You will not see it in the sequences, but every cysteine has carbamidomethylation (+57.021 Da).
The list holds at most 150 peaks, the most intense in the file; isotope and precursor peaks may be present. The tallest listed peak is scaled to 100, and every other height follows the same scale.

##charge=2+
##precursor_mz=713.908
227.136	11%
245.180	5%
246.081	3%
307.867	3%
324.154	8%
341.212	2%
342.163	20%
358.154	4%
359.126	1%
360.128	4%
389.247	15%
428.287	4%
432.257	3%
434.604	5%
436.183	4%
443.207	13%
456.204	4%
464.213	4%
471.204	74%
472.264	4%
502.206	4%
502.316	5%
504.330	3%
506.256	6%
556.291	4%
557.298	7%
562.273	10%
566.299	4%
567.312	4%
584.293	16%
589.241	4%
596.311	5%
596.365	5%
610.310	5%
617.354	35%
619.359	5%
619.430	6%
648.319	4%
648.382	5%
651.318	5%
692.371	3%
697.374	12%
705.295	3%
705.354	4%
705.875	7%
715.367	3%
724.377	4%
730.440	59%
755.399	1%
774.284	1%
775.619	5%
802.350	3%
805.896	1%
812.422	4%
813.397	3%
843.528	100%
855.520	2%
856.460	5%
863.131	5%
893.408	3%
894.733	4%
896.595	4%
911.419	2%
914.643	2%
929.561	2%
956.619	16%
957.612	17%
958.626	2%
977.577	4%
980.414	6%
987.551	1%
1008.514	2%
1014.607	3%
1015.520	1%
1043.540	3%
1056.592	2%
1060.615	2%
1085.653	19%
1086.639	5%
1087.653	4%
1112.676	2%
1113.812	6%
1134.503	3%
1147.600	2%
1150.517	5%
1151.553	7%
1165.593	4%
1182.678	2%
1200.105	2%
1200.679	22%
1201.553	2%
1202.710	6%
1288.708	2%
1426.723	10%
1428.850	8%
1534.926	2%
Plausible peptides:
* [Delta:H(2)C(2)]-LSDEILIDILTR - 0.90
Mods: an acetaldehyde adduct on the N-terminus
Monoisotopic mass: 1425.8079 Da
Bond coverage: 7 of 11
Protein's organism: Mus musculus
Peak identities: 227.136 is b2, 324.154 is b3-H2O, 342.163 is b3, 389.247 is y3, 471.204 is b4, 556.291 is a5, 584.293 is b5, 617.354 is y5, 697.374 is b6, 730.440 is y6, 843.528 is y7, 956.619 is y8, 1085.653 is y9, 1182.678 is y10-H2O, 1200.679 is y10

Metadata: Origin (species): Mus musculus. The sample: material: sperm from caudal epididymis; time: 8 weeks old; multiplexed genotypes: Tmem232 knockout and wild type. Proteins were subjected to digestion with trypsin. Measured on timsTOF Pro. Charge deconvolution was applied to those fragments whose charge was readable.